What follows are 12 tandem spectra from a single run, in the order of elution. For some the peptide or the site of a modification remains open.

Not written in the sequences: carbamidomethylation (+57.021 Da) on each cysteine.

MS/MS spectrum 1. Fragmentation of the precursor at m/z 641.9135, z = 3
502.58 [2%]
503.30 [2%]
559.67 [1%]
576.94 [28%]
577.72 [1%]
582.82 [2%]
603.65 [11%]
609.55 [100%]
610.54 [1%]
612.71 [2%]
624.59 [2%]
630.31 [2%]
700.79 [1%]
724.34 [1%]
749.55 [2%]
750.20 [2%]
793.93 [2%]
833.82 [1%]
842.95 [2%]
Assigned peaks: 502.58 = y9-H3PO4 2+, 609.55 = parent-H3PO4 3+
Proposed sequence: [Gln->pyro-Glu]-QKSVS[Phospho]DDDS[Phospho]EETQKGK (0.40); [Gln->pyro-Glu]-QKSVS[Phospho]DDDSEET[Phospho]QKGK (0.40)
The site of the modification is ambiguous.
Observed mass: 1922.719 Da

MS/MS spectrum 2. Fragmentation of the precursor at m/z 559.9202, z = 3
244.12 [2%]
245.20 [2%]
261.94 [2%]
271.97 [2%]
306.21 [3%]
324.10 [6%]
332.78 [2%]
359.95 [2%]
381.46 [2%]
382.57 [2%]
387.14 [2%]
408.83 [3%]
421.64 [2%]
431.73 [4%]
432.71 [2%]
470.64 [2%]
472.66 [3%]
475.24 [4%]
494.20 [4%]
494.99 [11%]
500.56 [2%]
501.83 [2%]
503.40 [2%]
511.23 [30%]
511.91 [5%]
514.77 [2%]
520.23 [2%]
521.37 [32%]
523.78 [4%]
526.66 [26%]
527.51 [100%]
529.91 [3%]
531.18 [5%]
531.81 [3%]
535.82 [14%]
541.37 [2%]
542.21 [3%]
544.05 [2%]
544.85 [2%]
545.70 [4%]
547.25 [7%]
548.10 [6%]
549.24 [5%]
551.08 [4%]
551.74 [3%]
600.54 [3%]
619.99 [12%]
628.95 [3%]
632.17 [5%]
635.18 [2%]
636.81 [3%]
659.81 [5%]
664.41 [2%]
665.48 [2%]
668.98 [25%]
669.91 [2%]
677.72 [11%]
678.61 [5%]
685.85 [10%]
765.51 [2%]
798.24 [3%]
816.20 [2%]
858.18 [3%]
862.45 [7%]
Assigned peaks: 244.12 = y2, 324.10 = b2, 359.95 = b8-H3PO4 2+, 431.73 = y7 2+, 511.23 = b14 3+, 523.78 = y9 2+, 527.51 = parent-H3PO4 3+, 632.17 = b6, 664.41 = y5, 668.98 = b13-H3PO4 2+ or y13-H2O 2+, 677.72 = y13 2+, 816.20 = b8, 862.45 = y7
Proposed sequence: RS[Phospho]PGPGPSPTPRS[Phospho]PK (0.95); RS[Phospho]PGPGPSPT[Phospho]PRSPK (0.05)
The site of the modification is ambiguous.
Modified residues: phosphorylation on S2 and phosphorylation on S13 | Elemental formula: C65H110N22O26P2 | Taxon: Mus musculus | Observed mass: 1676.739 Da | Stretches of unproven order: R1-S2, P3-G6, P7-S8, P9-T10, P11-S13

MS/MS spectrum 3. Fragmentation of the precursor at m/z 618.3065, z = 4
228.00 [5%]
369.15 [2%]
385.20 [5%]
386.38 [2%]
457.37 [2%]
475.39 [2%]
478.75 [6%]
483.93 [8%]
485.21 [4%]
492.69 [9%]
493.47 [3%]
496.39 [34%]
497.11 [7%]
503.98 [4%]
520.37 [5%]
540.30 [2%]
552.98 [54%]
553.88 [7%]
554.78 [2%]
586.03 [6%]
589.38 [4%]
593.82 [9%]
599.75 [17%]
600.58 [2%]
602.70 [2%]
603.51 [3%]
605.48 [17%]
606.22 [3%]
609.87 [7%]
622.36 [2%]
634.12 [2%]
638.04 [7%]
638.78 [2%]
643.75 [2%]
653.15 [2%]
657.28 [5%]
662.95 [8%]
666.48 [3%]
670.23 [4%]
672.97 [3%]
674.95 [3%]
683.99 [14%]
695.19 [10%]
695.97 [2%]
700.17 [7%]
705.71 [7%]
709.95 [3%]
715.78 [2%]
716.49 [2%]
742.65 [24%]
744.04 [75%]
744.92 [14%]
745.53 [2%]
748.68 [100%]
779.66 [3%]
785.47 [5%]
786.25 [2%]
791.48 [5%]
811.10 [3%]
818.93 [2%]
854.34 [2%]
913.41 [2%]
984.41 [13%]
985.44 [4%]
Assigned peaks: 228.00 = b2, 385.20 = y3, 386.38 = y3 isotope, 483.93 = b9-H2O 2+, 485.21 = b4, 492.69 = b9 2+, 496.39 = y13 3+, 552.98 = y9 2+, 593.82 = parent-H3PO4 4+, 605.48 = y16 3+, 657.28 = b6, 662.95 = y18 3+, 666.48 = y6-H3PO4, 683.99 = b13 2+, 695.19 = y12 2+ or y13-H3PO4 2+, 744.04 = y13 2+, 748.68 = y20 3+, 779.66 = y14 2+, 785.47 = b7, 913.41 = b8, 984.41 = b9, 985.44 = b9 isotope
Proposed sequence: VQEQGDQKAPDAVPSRPTT[Phospho]PLR (0.70); VQEQGDQKAPDAVPSRPT[Phospho]TPLR (0.15); VQEQGDQKAPDAVPS[Phospho]RPTTPLR (0.10)
The site of the modification is ambiguous.
Taxon: Mus musculus | Observed mass: 2469.197 Da

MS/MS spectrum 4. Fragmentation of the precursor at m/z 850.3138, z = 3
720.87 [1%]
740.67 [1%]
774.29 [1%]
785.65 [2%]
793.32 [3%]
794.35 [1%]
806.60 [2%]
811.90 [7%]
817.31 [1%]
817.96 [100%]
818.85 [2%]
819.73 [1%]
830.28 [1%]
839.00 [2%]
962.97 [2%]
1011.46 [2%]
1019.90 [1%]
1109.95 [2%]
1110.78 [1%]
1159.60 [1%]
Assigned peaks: 793.32 = y13-H3PO4 2+, 806.60 = y19 3+, 817.96 = parent-H3PO4 3+
Proposed sequence: MTMEEEDKDS[Phospho]EEEKDDSYMK (0.30); MTMEEEDKDSEEEKDDS[Phospho]YMK (0.25)
The site of the modification is ambiguous.
Observed mass: 2547.920 Da

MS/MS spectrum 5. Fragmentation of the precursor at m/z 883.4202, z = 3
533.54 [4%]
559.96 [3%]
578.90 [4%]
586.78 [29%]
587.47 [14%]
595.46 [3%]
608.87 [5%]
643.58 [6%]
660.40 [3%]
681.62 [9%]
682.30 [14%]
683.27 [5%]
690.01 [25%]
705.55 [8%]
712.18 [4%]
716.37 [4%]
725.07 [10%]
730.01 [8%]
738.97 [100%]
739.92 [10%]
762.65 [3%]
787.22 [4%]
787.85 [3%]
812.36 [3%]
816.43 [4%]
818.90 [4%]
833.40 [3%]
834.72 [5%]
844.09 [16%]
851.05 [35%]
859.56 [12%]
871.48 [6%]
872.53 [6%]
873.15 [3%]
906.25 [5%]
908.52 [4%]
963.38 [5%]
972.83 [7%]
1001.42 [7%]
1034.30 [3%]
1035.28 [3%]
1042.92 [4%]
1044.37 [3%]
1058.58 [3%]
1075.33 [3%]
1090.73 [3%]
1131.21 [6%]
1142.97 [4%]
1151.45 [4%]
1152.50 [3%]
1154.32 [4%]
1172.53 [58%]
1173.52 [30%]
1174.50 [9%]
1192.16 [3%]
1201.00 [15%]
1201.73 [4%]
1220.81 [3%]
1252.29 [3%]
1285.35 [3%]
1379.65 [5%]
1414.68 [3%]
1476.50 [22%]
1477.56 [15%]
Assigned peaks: 586.78 = y11 2+, 682.30 = b12 2+, 690.01 = b13-H3PO4 2+, 730.01 = b13-H2O 2+, 738.97 = b13 2+, 833.40 = y8, 844.09 = b15 2+, 851.05 = parent-H3PO4 3+, 859.56 = b16-H3PO4 2+, 906.25 = b8, 908.52 = b16 2+, 1034.30 = b9, 1151.45 = b21 2+, 1172.53 = y11, 1173.52 = y11 isotope, 1201.00 = b22 2+, 1414.68 = y13, 1476.50 = b13, 1477.56 = b13 isotope
Proposed sequence: SSNSHS[Phospho]PEKSLEIPLEQGDSVVTK (0.60); SSNS[Phospho]HSPEKSLEIPLEQGDSVVTK (0.20); SS[Phospho]NSHSPEKSLEIPLEQGDSVVTK (0.10); S[Phospho]SNSHSPEKSLEIPLEQGDSVVTK (0.10)
The site of the modification is ambiguous.
Taxon: Mus musculus | Observed mass: 2647.239 Da

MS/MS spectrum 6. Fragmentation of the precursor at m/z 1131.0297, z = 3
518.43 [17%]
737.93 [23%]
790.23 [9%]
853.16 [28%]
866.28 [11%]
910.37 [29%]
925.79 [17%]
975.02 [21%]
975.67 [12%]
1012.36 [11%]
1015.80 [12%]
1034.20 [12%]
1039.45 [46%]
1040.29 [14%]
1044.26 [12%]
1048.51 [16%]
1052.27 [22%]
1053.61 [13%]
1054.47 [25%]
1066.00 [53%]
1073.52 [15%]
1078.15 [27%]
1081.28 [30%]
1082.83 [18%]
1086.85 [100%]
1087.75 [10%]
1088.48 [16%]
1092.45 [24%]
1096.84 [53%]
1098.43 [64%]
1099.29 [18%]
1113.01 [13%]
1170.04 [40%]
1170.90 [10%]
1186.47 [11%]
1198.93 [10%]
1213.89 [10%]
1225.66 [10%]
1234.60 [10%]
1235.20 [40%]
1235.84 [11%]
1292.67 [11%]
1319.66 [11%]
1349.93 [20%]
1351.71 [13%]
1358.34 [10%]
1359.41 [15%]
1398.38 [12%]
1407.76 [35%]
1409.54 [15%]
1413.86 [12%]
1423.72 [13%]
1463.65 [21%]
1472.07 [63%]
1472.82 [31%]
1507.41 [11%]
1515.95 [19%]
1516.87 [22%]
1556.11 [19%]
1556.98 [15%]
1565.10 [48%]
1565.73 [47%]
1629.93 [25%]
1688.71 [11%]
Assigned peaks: 737.93 = b12 2+, 790.23 = y6-H2O, 853.16 = b14 2+ or b7-H2O, 910.37 = b15 2+, 925.79 = b16-H3PO4 2+, 975.02 = b16 2+, 1039.45 = b17 2+, 1052.27 = y8, 1086.85 = b26 3+, 1096.84 = b18 2+, 1098.43 = parent-H3PO4 3+, 1170.04 = b19 2+, 1235.20 = b20 2+, 1292.67 = b21 2+, 1349.93 = b22 2+, 1359.41 = b11, 1398.38 = b23-H2O 2+, 1407.76 = b23 2+, 1472.07 = b24 2+, 1515.95 = b25-H3PO4 2+, 1556.11 = b25-H2O 2+, 1565.10 = b25 2+, 1629.93 = b26 2+
Proposed sequence: SKAIHS[Phospho]S[Phospho]DEDEDDDDEEDFEDDDEWED (0.40); S[Phospho]KAIHS[Phospho]SDEDEDDDDEEDFEDDDEWED (0.30); S[Phospho]KAIHSS[Phospho]DEDEDDDDEEDFEDDDEWED (0.30)
The site of the modification is ambiguous.
Taxon: Mus musculus | Observed mass: 3390.067 Da

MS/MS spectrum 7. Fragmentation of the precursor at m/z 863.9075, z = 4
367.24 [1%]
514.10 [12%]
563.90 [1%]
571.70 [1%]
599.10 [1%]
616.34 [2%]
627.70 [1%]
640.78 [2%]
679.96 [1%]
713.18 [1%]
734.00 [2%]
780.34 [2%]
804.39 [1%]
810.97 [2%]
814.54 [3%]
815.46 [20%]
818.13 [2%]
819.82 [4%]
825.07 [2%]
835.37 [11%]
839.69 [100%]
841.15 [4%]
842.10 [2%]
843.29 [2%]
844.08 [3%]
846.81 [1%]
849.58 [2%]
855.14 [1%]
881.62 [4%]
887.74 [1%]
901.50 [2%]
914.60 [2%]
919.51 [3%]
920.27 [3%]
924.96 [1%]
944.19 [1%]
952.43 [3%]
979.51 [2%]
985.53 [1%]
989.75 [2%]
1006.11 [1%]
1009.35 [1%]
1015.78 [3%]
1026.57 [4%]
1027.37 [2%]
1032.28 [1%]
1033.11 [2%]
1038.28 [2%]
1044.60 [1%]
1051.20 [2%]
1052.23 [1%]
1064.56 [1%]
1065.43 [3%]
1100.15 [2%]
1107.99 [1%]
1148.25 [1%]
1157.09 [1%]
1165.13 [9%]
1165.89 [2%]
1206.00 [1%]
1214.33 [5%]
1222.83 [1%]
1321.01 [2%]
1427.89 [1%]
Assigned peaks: 514.10 = y9 2+, 814.54 = y7, 839.69 = parent-H3PO4 4+, 914.60 = y24 3+, 919.51 = y25-H3PO4 3+, 1026.57 = y9, 1165.13 = b21-H3PO4 2+
Proposed sequence: IKEEVLS[Phospho]ES[Phospho]ETEAHQDAAALDPDVVIKVEK (0.45); IKEEVLS[Phospho]ESET[Phospho]EAHQDAAALDPDVVIKVEK (0.30); IKEEVLSES[Phospho]ET[Phospho]EAHQDAAALDPDVVIKVEK (0.20)
The site of the modification is ambiguous.
Taxon: Mus musculus | Observed mass: 3451.601 Da

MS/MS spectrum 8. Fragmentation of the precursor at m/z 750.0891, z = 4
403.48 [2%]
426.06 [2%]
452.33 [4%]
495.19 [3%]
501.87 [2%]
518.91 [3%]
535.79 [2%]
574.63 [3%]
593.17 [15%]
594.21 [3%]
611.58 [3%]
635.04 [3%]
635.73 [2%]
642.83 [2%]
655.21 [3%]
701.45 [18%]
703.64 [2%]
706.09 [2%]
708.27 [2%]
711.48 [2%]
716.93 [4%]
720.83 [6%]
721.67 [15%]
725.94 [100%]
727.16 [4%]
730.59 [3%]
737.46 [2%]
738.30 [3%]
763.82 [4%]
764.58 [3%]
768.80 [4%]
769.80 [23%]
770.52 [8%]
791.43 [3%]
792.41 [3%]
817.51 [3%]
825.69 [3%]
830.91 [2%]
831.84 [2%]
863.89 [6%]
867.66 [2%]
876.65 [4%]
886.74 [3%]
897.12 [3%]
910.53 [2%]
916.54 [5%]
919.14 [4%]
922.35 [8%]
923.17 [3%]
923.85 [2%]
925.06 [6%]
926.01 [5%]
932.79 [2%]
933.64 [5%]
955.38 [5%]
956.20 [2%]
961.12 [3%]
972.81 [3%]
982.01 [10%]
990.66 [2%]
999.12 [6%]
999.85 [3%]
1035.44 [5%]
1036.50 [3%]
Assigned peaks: 593.17 = b5-H3PO4 or b10 2+, 725.94 = parent-H3PO4 4+, 769.80 = y20 3+, 791.43 = y6, 922.35 = y7, 923.17 = y7 isotope, 982.01 = b17 2+, 1035.44 = y8, 1036.50 = y8 isotope
Proposed sequence: SRS[Phospho]LS[Phospho]PGRSPVSFDSEIIMMNHVYK (0.25); SRSLS[Phospho]PGRS[Phospho]PVSFDSEIIMMNHVYK (0.25); S[Phospho]RSLS[Phospho]PGRSPVSFDSEIIMMNHVYK (0.25); SRS[Phospho]LSPGRS[Phospho]PVSFDSEIIMMNHVYK (0.10)
The site of the modification is ambiguous.
Taxon: Mus musculus | Observed mass: 2996.327 Da

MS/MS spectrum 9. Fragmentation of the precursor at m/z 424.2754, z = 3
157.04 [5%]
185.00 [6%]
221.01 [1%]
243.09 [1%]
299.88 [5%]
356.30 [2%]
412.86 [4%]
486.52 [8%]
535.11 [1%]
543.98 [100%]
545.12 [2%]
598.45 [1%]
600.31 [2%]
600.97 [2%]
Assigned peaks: 157.04 = a2, 185.00 = b2, 412.86 = y7 2+, 486.52 = y8 2+, 543.98 = y9 2+, 600.31 = y10 2+
Proposed sequence: ALDFILPLIKK (0.99)
Modified residues: none | Elemental formula: C63H107N13O14 | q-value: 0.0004 | Taxon: Mus musculus | Observed mass: 1269.804 Da | Stretches of unproven order: I5-K11

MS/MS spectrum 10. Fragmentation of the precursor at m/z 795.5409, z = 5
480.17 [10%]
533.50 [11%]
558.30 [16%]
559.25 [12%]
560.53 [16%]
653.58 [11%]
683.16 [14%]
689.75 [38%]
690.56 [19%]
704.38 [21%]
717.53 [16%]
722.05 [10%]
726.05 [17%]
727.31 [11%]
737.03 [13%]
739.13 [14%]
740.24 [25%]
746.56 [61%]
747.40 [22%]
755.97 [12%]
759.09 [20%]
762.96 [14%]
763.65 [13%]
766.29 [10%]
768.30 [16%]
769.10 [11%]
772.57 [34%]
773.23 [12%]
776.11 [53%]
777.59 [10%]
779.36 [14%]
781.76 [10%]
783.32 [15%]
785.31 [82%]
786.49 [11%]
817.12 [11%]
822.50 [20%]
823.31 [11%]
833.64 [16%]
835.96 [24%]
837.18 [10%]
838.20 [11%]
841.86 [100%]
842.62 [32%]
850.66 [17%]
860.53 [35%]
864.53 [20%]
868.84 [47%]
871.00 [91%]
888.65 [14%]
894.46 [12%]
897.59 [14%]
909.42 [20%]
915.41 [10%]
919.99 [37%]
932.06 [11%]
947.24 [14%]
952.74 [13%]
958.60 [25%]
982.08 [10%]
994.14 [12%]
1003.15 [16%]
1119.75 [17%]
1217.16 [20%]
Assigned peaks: 558.30 = b5-H2O, 776.11 = parent-H3PO4 5+, 785.31 = y20 3+, 841.86 = y22 3+, 868.84 = y15 2+ or b15 2+, 871.00 = y23 3+, 919.99 = y24 3+, 1119.75 = y19 2+ or b19 2+
Proposed sequence: FTVDLDS[Phospho]DEDFSGLDEKDEDEDFLPLDAT[Phospho]PPKAK (0.45); FT[Phospho]VDLDSDEDFSGLDEKDEDEDFLPLDAT[Phospho]PPKAK (0.25); FTVDLDSDEDFS[Phospho]GLDEKDEDEDFLPLDAT[Phospho]PPKAK (0.10)
The site of the modification is ambiguous.
Taxon: Mus musculus | Observed mass: 3972.668 Da

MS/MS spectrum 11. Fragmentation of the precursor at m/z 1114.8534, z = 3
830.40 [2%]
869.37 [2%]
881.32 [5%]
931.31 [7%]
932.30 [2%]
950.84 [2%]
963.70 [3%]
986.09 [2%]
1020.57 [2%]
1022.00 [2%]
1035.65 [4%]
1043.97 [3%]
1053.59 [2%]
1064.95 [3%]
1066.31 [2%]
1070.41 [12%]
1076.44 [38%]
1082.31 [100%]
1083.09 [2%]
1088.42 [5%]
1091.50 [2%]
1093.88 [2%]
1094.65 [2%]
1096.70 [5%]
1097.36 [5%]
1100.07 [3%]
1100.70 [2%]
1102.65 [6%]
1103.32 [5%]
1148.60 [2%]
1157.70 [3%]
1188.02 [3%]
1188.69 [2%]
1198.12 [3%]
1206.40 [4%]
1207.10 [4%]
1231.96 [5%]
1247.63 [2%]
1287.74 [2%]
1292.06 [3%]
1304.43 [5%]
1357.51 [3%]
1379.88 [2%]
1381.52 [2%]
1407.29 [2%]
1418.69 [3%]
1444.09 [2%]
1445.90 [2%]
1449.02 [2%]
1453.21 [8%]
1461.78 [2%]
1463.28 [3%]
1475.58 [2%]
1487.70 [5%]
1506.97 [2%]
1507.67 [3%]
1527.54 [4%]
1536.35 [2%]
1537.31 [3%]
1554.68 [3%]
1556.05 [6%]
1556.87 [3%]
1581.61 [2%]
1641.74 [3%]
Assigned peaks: 881.32 = b8, 1022.00 = y17 2+, 1035.65 = b21-H3PO4 2+, 1076.44 = b21-NH3 2+, 1082.31 = parent-H3PO4 3+, 1100.07 = b22-H3PO4 2+, 1157.70 = b23-H3PO4 2+, 1188.02 = y21 2+, 1206.40 = b23 2+, 1357.51 = b26-H3PO4 2+, 1463.28 = b27 2+, 1487.70 = y28-H3PO4 2+, 1507.67 = b28-H3PO4 2+, 1554.68 = y12, 1641.74 = y13
Proposed sequence: RNSGSS[Phospho]LVSSSSASSNLSHLEEDTWILWGR (0.30); RNSGS[Phospho]SLVSSSSASSNLSHLEEDTWILWGR (0.30); RNS[Phospho]GSSLVSSSSASSNLSHLEEDTWILWGR (0.30)
The site of the modification is ambiguous.
Taxon: Mus musculus | Observed mass: 3341.538 Da

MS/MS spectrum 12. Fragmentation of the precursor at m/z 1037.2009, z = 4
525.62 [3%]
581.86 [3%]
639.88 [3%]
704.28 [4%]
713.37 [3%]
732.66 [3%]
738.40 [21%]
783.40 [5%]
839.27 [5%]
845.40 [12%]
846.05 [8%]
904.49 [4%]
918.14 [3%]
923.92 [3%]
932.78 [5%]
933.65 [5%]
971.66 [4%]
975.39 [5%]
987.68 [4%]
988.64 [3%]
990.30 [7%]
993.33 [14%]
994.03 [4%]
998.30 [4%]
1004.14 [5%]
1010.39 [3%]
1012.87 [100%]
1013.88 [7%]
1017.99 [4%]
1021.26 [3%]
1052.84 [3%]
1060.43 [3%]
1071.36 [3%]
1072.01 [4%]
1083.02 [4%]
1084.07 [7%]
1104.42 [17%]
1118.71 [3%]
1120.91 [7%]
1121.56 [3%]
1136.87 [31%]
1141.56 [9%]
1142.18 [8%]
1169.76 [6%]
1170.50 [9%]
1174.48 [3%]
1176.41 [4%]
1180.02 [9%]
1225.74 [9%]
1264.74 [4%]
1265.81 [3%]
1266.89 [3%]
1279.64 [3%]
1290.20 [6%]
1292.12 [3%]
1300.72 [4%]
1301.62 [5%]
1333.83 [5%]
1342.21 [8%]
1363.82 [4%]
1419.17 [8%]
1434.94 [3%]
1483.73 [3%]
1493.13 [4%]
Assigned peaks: 738.40 = b6, 845.40 = y14 2+, 993.33 = y16 2+, 1012.87 = parent-H3PO4 4+, 1104.42 = y28-H3PO4 3+ or y27 3+, 1136.87 = y28 3+, 1141.56 = y18 2+, 1180.02 = b20-H3PO4 2+, 1225.74 = y20-H2O 2+, 1342.21 = b22 2+
Proposed sequence: LHNFIIPDVLEEEEEGS[Phospho]ES[Phospho]EPEGQDIDELYHFVK (0.90)
Modified residues: phosphorylation on S17 and phosphorylation on S19 | Elemental formula: C177H263N41O70P2 | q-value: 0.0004 | Taxon: Mus musculus | Observed mass: 4144.774 Da | Stretches of unproven order: L1-I6, P7-G16, S17-E18, S19-E20, P21-E22, G23-K34

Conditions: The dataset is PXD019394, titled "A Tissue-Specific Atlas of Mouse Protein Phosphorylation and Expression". Sampled organism(s): Mus musculus. Tissue protein extracts separated by SDS-PAGE (65 µg), gel slices digested in-gel with trypsin; phosphopeptides enriched by SCX fractionation and IMAC; LC-MS/MS on LTQ-Velos-Orbitrap. Experimental condition: run type: fraction series; material: testis; extract: phosphopeptides, SCX-IMAC enrichment; fraction: 11. enzyme=trypsin. Tandem mass spectra were obtained by CID. The fragment scans are low resolution (about ±0.5 m/z).